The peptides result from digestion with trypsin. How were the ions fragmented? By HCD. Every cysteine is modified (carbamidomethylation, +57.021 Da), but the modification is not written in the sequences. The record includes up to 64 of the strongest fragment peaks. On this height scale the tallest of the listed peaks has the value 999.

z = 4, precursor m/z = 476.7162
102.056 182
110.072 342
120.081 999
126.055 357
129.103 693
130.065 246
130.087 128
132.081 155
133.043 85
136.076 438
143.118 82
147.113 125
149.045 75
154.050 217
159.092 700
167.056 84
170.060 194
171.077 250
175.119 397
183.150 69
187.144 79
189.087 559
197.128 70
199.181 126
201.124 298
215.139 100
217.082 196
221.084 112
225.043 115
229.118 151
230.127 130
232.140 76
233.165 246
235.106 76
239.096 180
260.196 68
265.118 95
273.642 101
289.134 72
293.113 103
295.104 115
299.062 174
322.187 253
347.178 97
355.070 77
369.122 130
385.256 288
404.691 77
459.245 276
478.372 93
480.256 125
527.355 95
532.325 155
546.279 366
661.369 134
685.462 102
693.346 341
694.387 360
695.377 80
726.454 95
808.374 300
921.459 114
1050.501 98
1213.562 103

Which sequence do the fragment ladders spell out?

The precursor m/z of 476.7162 at charge 4+ translates to a neutral mass of 1902.836 Da.

Starting from water plus a proton (19.018), the y series reads from the C-terminus:
y1 175.119: +156.101 = R
y2 322.187: +147.068 = F
y3 459.245: +137.058 = H
y4 546.279: +87.034 = S
y5 693.346: +147.067 = F
y6 808.374: +115.028 = D
y7 921.459: +113.085 = L/I
y8 1050.501: +129.042 = E
y9 1213.562: +163.061 = Y
Last y -> MH+ (whole peptide): 690.28 = an unassigned stretch

Sequence with mass gaps: {690.28}YELDFSHFR. Read L as L or I.

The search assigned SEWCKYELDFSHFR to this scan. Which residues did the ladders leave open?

690.28 = SEWC(+57.02)K (calculated 690.280)
Whole peptide: calculated 1902.836 Da, measured 1902.836.

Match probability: 99%
Interpreted peaks: {"E immonium": 102.056, "H immonium": 110.072, "F immonium": 120.081, "C(cam) immonium": 133.043, "Y immonium": 136.076, "W immonium": 159.092, "y1": 175.119, "a2": 189.087, "int LD-CO": 201.124, "b2": 217.082, "int LD": 229.118, "y3++": 230.127, "int FS": 235.106, "int YE-CO": 265.118, "y4++": 273.642, "int CK": 289.134, "int YE": 293.113, "y2": 322.187, "y5++": 347.178, "y6++": 404.691, "y3": 459.245, "y4": 546.279, "y5": 693.346, "y6": 808.374, "y7": 921.459, "y8": 1050.501, "y9": 1213.562}